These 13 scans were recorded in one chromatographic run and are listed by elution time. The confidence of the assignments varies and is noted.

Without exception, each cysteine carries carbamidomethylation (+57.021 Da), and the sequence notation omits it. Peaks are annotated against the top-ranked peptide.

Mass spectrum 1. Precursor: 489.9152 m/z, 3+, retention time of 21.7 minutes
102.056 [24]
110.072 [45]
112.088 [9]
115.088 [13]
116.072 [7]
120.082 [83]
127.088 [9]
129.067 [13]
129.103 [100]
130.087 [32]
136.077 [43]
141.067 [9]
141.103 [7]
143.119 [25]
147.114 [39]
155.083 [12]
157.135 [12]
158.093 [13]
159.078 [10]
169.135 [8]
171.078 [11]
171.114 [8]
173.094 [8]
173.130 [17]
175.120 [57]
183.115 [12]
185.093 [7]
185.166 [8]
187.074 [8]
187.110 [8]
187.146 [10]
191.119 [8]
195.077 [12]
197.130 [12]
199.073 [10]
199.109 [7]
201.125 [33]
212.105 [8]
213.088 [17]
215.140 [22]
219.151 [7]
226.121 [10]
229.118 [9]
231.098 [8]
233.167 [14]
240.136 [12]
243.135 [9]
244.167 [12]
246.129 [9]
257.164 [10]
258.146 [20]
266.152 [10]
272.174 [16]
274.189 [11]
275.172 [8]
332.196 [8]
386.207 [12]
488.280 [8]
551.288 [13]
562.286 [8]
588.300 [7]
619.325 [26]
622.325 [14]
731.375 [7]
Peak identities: none made
Rank 1: unassigned

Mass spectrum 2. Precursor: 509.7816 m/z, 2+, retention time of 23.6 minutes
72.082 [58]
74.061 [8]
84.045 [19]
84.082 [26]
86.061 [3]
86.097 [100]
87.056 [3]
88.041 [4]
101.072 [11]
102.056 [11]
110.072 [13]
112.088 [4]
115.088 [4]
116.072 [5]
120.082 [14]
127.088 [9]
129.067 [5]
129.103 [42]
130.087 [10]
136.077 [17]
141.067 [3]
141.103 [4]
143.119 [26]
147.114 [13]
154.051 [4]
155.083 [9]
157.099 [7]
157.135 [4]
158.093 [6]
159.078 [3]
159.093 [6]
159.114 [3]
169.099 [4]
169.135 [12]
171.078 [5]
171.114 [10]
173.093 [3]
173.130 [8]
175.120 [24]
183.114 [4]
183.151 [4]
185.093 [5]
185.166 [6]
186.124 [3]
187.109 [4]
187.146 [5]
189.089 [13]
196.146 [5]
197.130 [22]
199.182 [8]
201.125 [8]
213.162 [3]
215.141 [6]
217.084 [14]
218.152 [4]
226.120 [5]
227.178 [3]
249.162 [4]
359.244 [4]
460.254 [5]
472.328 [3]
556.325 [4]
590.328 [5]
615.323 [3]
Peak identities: none made
Rank 1: none found

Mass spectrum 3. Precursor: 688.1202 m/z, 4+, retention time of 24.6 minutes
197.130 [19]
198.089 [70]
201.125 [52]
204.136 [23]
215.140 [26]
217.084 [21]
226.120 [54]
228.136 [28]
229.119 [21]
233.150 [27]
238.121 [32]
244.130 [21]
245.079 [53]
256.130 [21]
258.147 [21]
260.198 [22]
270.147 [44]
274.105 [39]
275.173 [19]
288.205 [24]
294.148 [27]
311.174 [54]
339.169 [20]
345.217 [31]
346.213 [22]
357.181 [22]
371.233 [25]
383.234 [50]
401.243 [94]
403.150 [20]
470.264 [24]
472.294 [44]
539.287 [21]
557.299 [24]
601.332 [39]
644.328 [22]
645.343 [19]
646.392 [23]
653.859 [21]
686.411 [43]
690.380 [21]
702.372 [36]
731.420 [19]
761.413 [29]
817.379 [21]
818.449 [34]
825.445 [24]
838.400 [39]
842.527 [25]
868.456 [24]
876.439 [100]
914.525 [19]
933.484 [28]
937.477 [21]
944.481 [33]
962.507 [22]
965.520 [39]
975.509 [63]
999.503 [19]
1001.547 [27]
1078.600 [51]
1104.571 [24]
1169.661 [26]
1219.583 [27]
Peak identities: 201.125 (b2) | 345.217 (y3) | 644.328 (b6) | 645.343 (y10-NH3++) | 653.859 (y10++) | 868.456 (y14++) | 1169.661 (y9)
Rank 1: SLDKEAIKEDNSIHWERPQKPTK
Reliability: 0.90
Also possible: none
Theoretical neutral mass: 2748.4195 Da
Precursor mass error: +11.7 ppm
Residues whose order the peaks leave open: S1-L2, D3-A6, I7-E9, D10-I13, W15-K20, P21-K23

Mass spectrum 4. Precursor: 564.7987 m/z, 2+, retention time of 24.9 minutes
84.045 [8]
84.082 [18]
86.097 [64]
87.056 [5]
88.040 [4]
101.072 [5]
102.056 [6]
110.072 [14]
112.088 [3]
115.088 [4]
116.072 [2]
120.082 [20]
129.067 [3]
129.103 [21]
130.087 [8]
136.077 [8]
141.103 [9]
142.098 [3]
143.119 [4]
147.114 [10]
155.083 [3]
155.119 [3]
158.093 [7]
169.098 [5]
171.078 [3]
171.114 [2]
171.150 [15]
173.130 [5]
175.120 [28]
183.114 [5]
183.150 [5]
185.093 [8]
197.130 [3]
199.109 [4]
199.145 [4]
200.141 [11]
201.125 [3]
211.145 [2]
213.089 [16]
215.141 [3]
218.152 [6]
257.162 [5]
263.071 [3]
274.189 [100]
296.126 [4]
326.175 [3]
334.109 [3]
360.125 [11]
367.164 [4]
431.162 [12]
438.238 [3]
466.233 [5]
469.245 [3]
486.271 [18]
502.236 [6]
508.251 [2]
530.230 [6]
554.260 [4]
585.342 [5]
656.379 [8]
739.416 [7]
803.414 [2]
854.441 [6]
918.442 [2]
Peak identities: 86.097 (immonium L/I) | 88.040 (immonium D) | 112.088 (immonium R-NH3) | 143.119 (int. AV-CO) | 158.093 (y1-NH3) | 171.114 (int. AV) | 175.120 (y1) | 183.150 (a2) | 185.093 (int. PD-CO) | 197.130 (int. VP) | 211.145 (b2) | 213.089 (int. PD) | 257.162 (y2-NH3) | 263.071 (int. DM[Oxidation]) | 274.189 (y2) | 326.175 (b3) | 334.109 (int. DM[Oxidation]A) | 360.125 (int. PDM[Oxidation]) | 431.162 (int. PDM[Oxidation]A) | 469.245 (y4-NH3) | 486.271 (y4) | 508.251 (y9++) | 530.230 (int. PDM[Oxidation]AV) | 585.342 (y5) | 656.379 (y6) | 739.416 (y7-CH4SO) | 803.414 (y7) | 854.441 (y8-CH4SO) | 918.442 (y8)
Rank 1: IPDM[Oxidation]AVPDVR
Reliability: 0.98
Also possible: none
Theoretical neutral mass: 1127.5645 Da
Precursor mass error: +16.2 ppm
Protein match: Periaxin (Prx, Q63425)
Residues whose order the peaks leave open: P7-D8

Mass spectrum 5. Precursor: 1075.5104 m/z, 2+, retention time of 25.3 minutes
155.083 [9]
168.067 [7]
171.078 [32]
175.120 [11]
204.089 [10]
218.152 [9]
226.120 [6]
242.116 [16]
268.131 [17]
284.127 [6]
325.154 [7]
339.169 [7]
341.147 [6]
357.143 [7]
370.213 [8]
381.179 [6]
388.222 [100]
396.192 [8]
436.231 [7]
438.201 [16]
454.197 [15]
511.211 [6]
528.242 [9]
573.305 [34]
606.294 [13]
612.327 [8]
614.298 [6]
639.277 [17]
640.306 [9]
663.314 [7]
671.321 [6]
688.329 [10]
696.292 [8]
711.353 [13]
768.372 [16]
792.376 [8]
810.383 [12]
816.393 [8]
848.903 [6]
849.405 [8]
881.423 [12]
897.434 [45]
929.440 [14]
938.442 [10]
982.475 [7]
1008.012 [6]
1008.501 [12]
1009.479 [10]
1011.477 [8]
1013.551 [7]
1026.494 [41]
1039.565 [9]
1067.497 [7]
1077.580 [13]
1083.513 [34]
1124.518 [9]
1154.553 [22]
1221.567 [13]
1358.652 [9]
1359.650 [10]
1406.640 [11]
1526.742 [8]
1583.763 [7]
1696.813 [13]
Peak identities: none made
Rank 1: not identified

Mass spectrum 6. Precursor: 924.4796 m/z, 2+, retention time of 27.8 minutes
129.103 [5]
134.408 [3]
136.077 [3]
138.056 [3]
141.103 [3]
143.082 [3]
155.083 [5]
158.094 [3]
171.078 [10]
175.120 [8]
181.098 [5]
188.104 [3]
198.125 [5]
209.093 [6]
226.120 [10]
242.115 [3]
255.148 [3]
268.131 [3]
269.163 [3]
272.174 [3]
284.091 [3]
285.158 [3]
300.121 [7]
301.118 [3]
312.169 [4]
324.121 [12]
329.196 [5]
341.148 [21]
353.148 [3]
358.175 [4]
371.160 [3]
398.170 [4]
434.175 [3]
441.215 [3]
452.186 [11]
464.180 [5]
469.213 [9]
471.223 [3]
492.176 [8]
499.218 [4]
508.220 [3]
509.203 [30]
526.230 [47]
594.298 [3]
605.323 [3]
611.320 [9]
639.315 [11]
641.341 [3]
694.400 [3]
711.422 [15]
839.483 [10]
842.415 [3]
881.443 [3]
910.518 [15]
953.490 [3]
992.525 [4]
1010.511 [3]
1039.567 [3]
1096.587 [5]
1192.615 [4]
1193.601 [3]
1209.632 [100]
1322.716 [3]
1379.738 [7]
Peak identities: none made
Rank 1: no confident match

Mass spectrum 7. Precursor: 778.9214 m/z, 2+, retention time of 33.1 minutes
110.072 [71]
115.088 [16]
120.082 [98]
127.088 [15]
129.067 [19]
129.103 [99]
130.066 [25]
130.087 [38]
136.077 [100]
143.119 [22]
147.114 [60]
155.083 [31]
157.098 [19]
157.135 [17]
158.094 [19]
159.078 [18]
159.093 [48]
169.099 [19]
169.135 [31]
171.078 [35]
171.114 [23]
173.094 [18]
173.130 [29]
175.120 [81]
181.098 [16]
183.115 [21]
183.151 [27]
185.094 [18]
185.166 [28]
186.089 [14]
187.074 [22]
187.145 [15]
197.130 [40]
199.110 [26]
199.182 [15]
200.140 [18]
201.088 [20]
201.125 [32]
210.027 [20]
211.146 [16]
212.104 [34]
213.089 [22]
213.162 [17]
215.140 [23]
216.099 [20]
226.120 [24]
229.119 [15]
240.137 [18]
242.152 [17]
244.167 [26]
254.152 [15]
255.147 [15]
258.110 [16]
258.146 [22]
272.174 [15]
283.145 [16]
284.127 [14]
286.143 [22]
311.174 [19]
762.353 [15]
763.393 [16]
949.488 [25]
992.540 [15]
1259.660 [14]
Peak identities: none made
Rank 1: unknown

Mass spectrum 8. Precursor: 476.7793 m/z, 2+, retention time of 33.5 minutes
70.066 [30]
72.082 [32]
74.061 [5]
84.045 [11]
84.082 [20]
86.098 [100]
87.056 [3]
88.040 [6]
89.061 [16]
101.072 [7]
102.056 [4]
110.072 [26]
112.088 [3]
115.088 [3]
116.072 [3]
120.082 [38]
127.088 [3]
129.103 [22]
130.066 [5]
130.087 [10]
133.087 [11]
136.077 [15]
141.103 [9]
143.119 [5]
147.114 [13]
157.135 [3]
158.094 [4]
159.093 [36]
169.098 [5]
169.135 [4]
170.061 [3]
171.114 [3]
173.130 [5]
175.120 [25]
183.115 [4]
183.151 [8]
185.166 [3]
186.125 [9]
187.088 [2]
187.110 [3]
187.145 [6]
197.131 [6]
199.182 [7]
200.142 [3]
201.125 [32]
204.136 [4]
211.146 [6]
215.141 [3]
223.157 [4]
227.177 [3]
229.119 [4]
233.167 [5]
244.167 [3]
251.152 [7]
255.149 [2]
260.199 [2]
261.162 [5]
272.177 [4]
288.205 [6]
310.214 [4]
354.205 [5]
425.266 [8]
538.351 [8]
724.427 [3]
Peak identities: 86.098 (immonium L/I) | 88.040 (a1) | 110.072 (immonium H) | 112.088 (immonium R-NH3) | 158.094 (y1-NH3) | 159.093 (immonium W) | 175.120 (y1) | 201.125 (a2) | 223.157 (int. LH-CO) | 229.119 (b2) | 251.152 (int. LH) | 288.205 (y2) | 354.205 (y5-NH3++) | 425.266 (y3) | 538.351 (y4) | 724.427 (y5)
Rank 1: DLWLHIR
Reliability: 0.70
Also possible: none

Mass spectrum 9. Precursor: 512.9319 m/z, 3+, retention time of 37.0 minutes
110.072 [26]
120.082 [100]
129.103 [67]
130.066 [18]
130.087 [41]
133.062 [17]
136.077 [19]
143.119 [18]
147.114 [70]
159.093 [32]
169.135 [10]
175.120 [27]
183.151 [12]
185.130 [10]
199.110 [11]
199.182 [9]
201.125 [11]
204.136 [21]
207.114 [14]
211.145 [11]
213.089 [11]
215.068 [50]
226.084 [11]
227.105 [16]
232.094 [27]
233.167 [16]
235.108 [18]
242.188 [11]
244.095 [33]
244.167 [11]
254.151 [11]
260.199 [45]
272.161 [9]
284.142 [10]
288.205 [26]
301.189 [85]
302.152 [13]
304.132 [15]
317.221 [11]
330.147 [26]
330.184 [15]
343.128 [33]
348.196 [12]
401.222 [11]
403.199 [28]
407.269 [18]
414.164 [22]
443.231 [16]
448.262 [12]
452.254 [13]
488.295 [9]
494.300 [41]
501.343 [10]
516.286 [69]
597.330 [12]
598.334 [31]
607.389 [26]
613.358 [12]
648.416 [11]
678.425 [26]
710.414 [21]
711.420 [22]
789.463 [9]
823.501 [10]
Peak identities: none made
Rank 1: no reliable match

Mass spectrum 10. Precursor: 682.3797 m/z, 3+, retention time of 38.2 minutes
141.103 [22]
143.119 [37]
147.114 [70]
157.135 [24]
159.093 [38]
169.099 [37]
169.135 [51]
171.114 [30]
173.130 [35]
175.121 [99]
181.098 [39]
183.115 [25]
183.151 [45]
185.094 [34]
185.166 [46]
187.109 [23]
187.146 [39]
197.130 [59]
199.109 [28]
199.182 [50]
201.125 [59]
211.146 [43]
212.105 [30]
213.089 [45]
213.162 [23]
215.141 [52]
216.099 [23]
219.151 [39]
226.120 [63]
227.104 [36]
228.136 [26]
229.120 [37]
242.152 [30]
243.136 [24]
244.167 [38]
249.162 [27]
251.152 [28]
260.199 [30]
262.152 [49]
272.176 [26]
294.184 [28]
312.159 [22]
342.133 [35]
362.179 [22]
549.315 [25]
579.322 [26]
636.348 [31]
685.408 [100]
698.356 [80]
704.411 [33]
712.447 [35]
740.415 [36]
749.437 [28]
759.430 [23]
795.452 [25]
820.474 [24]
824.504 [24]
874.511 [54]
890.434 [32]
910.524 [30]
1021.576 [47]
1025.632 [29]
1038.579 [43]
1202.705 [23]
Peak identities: none made
Rank 1: no reliable match

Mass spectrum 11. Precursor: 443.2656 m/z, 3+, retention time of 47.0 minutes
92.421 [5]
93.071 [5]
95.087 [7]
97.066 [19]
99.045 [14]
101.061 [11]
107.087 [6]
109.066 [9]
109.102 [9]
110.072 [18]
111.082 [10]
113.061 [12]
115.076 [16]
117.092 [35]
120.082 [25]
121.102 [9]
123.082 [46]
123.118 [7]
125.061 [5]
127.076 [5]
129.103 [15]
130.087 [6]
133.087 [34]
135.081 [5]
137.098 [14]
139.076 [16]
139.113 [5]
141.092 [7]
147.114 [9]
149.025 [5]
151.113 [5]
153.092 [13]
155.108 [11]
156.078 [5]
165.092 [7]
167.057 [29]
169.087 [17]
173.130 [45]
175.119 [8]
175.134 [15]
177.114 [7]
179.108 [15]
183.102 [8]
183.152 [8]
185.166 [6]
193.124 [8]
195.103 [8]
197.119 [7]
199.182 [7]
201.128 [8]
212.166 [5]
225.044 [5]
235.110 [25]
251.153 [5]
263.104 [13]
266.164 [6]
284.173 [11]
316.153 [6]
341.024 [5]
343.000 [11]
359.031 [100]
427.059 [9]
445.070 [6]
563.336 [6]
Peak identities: none made
Rank 1: no reliable match

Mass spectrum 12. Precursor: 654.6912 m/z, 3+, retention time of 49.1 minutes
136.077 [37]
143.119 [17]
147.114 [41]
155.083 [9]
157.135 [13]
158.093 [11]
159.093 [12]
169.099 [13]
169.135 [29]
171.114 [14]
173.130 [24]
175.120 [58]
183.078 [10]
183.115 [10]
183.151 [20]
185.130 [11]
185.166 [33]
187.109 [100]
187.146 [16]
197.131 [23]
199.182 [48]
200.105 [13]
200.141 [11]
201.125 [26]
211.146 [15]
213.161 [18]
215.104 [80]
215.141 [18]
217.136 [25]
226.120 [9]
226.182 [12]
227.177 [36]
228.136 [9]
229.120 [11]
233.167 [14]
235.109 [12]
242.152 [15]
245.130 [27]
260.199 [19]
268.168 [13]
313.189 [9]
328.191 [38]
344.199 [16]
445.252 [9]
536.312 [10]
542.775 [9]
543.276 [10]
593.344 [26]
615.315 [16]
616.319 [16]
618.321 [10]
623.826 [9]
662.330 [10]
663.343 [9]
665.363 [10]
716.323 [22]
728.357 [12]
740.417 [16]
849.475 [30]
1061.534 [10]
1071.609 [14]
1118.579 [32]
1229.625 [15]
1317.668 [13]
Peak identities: none made
Rank 1: no peptide assigned

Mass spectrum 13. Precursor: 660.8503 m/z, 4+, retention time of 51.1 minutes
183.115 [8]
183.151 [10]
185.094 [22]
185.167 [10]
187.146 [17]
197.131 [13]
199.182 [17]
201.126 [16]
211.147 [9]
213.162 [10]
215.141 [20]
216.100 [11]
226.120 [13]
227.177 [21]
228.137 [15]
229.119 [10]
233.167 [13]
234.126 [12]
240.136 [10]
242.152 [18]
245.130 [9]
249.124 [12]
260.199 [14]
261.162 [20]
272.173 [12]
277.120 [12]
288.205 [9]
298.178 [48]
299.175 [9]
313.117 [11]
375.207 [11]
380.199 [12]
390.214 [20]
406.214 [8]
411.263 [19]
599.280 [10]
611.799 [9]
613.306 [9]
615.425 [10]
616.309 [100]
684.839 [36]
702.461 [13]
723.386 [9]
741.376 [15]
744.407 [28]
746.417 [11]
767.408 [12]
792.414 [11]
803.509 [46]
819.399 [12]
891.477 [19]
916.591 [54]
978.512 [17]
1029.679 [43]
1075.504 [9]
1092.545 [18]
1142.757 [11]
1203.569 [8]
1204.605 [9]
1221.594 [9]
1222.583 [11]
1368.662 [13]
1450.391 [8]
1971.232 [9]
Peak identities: 216.100 (int. AGS) | 242.152 (int. GLA) | 245.130 (y2-NH3) | 299.175 (int. ALN) | 313.117 (b4-NH3) | 375.207 (int. LNF) | 390.214 (y4) | 599.280 (y6-NH3) | 616.309 (y6) | 684.839 (y12++) | 741.376 (y13++) | 744.407 (y7) | 767.408 (b9-H2O) | 891.477 (y8) | 978.512 (y9) | 1092.545 (y10) | 1203.569 (y11-H2O) | 1221.594 (y11) | 1368.662 (y12)
Rank 1: GGNTLTGLALNFIFENSFKPEAGSR
Reliability: 0.90
Also possible: none
Theoretical neutral mass: 2639.3344 Da
Precursor mass error: +14.3 ppm
Residues whose order the peaks leave open: G1-F12, P20-E21, A22-R25

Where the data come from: The study's record names Rattus norvegicus and Cavia porcellus. Whole cochlea protein extraction, SDS-PAGE separation (about 90 µg protein), in-gel trypsin digestion of gel slices; nanoLC (UltiMate 3000) on Q Exactive Orbitrap, data-dependent top-10 MS/MS, label-free. Cleaved with trypsin. The peptide ions were fragmented by HCD; the mass spectrometer was Q Exactive.